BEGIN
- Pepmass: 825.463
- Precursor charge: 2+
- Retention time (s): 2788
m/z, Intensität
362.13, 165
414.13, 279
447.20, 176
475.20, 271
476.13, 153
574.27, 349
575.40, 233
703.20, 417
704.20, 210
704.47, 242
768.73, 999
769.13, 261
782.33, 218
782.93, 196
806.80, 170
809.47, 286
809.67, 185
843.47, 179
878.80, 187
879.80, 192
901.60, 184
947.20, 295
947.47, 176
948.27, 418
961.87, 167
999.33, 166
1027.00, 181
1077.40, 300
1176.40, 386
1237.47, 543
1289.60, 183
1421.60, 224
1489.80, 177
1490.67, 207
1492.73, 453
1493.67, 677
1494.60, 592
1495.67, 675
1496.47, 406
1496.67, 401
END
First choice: (tmtpro)-GIVEFSGK(glut)PAAR, speculative
Assignments:
b1	362.13
y4	414.13
a2	447.20
b2	475.20
b3	574.27
b4	703.20
b4 M+1	704.20
y7-H2O	782.33
y8	947.47

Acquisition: Species of origin: Homo sapiens. Conditions of this sample: material: pluripotent stem cell chromatin; extract: anti-PCGF3+5 chromatin immunoprecipitation (RIME). The proteins had been digested by trypsin. Mass spectrometer: Orbitrap Fusion Lumos. Fragmentation method: CID. MS2 resolution: low (0.5 m/z tolerance).